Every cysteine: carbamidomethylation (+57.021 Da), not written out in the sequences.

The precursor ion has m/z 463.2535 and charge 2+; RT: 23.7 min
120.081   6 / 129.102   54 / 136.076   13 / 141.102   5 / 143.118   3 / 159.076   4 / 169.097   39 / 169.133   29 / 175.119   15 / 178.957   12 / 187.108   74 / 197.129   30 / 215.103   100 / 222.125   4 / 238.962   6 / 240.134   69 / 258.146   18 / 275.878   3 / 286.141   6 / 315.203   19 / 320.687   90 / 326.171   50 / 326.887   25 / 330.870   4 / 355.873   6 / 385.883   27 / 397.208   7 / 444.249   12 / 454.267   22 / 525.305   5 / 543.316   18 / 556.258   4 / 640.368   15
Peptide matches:
* VDAPVEKPA (99%)
PTMs: none; Chemical formula: C41H68N10O14; Explained intensity: 67%; Neutral mass: 924.492 Da; Specificity: one end was not made by the enzyme; Residues the ladder does not order: V1-D2, P8-A9
What each peak is: 169.097 (y2-H2O) | 169.133 (internal PV-CO) | 187.108 (y2) | 197.129 (internal PV) | 215.103 (b2) | 258.146 (a3) | 286.141 (b3) | 315.203 (y3) | 320.687 (y6 2+) | 326.171 (internal PVE) | 397.208 (internal APVE) | 444.249 (y4) | 454.267 (internal PVEK) | 525.305 (y5-H2O) | 543.316 (y5) | 640.368 (y6)

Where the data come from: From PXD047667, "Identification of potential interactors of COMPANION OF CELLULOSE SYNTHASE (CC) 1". Taxon: Arabidopsis thaliana. The proteins were cleaved with trypsin. Spectra from Q Exactive HF, fragmentation method HCD.